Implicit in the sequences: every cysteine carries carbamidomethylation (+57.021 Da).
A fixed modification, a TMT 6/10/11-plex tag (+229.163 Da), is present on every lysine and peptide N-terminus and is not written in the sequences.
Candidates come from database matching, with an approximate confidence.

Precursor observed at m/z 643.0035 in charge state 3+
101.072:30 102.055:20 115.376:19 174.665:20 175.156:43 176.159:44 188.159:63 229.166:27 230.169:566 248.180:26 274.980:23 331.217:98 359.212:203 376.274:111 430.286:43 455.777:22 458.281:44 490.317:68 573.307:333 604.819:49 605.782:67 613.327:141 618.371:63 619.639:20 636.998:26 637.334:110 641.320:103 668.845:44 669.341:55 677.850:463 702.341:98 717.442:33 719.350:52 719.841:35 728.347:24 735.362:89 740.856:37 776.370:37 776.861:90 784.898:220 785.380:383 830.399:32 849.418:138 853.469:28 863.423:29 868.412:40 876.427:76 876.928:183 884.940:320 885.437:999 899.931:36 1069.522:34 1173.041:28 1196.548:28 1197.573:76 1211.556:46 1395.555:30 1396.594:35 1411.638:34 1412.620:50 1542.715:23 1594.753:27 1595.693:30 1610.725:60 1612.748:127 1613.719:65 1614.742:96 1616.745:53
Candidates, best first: unassigned

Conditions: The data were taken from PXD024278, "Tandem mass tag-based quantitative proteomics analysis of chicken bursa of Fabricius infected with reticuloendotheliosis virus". Organism(s): Gallus gallus. The study examines how reticuloendotheliosis virus infection changes the proteome of the chicken bursa of Fabricius over time. Uninfected control chickens were compared with chickens 7, 14, 21 and 28 days after intraperitoneal infection, three chickens per group, using TMT labelling with all groups pooled in each multiplexed set. Experimental condition: strain: specific-pathogen-free chicken; material: bursa of Fabricius; fraction: 5. Proteolysis was carried out with trypsin. Spectra from Q Exactive Plus, fragmentation method HCD.